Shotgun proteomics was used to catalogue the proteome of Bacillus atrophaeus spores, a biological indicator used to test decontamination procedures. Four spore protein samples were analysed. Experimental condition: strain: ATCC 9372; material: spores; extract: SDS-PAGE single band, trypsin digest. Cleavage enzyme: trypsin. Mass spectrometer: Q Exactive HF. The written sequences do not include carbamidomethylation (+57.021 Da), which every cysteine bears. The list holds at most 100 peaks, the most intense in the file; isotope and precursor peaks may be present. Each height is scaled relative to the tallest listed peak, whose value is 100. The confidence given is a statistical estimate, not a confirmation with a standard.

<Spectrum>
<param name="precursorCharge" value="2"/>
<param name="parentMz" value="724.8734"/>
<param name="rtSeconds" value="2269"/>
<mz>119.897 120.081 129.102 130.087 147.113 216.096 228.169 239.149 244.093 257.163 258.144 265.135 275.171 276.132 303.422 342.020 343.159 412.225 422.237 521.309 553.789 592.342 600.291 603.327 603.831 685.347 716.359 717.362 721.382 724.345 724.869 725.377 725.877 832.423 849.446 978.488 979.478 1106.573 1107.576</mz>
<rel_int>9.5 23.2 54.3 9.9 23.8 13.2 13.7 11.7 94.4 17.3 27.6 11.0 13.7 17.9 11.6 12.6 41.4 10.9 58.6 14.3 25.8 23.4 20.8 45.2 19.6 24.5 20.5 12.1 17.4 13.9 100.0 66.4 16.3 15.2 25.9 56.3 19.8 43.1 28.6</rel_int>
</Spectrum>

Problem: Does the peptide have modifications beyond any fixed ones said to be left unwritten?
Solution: Modifications to report: none.

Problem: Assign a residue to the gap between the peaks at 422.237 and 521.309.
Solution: The residue matching the gap of 99.072 is valine (V), residue mass 99.068.

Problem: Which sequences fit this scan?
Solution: NEVKEQEAVFQK
Match confidence: 0.99

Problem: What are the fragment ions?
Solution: prec++ 724.869 | b2+ 244.093 | prec++ isotope 725.377 | y3+ 422.237 | y8+ 978.488 | y1-H2O+ 129.102 | y10++ 603.327 | y9+ 1106.573 | b3+ 343.159 | y9+ isotope 1107.576 | y2-NH3+ 258.144 | y7+ 849.446 | y9++ 553.789 | y1+ 147.113 | y5+ 592.342 | imm(F) 120.081 | b5+ 600.291 | prec-NH3++ 716.359 | y10++ isotope 603.831 | FQ internal 276.132 | y6+ 721.382 | prec++ 2nd isotope 725.877 | y7-NH3+ 832.423 | y4+ 521.309 | y2+ 275.171 | VK internal 228.169 | a2+ 216.096 | y1-NH3+ 130.087

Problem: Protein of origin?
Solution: Processing protease (BATR1942_06235, A0ABM5LWW2), residues 236 to 247.

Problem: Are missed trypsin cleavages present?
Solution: No cut occurred after K4, so the count is 1.